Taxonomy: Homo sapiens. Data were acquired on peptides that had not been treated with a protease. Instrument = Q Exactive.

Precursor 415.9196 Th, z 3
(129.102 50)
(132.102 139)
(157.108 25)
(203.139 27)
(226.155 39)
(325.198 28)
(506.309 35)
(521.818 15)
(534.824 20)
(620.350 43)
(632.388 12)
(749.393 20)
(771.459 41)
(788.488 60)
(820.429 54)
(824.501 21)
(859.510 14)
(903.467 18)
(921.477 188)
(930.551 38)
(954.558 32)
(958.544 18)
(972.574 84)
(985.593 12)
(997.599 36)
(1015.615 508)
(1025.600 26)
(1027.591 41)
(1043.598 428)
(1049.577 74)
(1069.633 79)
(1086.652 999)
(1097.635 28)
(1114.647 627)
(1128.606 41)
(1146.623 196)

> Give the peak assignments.
y1 at 132.102, y2 at 203.139, b3 at 325.198, b6 at 632.388, b7-NH3 at 771.459, b7 at 788.488, y8 at 824.501, b9-H2O at 954.558, b9 at 972.574, b10-H2O at 1025.600, a11 at 1086.652, b11 at 1114.647

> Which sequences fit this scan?
RPAPPLRPSAAL
ID confidence: almost certain, 99%
Probable second peptide in the scan: VPKTAENFRAL, charge 3, m/z 415.90; its peaks: y4 at 506.309, y5 at 620.350, y6 at 749.393, y7 at 820.429, y8 at 921.477, y9 at 1049.577, y10 at 1146.623